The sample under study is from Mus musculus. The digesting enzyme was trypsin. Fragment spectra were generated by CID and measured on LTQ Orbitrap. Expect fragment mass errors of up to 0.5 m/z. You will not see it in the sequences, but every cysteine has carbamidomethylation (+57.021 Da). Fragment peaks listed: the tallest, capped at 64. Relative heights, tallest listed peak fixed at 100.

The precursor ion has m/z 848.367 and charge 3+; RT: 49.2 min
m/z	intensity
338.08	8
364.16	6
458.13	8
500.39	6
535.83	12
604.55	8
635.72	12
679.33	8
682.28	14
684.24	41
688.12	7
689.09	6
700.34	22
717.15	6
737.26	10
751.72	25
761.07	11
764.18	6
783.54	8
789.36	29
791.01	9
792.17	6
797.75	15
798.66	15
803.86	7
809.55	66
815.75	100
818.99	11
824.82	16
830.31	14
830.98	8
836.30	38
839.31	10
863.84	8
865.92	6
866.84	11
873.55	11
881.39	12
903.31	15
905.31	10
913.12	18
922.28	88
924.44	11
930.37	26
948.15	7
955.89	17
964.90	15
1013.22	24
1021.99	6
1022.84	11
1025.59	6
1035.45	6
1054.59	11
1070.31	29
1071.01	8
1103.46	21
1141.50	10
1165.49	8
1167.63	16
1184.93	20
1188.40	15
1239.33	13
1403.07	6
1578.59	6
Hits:
1. NGSLQSLS(ph)VGSS(ph)PVGSEISMQYR (more likely than not, 75%)
2. NGSLQSLS(ph)VGS(ph)SPVGSEISMQYR (less likely, 10%)
3. NGSLQS(ph)LSVGSS(ph)PVGSEISMQYR (less likely, 5%)
Source protein: Protein AF-10 (Mllt10, O54826); Measured neutral mass: 2542.079 Da
Marked peaks for the first candidate:
mz,ion
338.08,y2
684.24,y5
1013.22,y8
1070.31,y9
535.83,y9++
761.07,y13++
789.36,y14++
922.28,y16++
1022.84,y18++
500.39,b5
700.34,b7
737.26,b14++
809.55,b16++
930.37,b18++
1103.46,b21++
1184.93,b22++
751.72,y13-H2O++
1578.59,y15-H3PO4
682.28,b7-H2O
824.82,b17-H3PO4++
881.39,b18-H3PO4++
964.90,b19-H2O++
1054.59,b21-H3PO4++
839.31,y15++ or a8
873.55,y16-H3PO4++ or b17++
815.75,p-H3PO4+++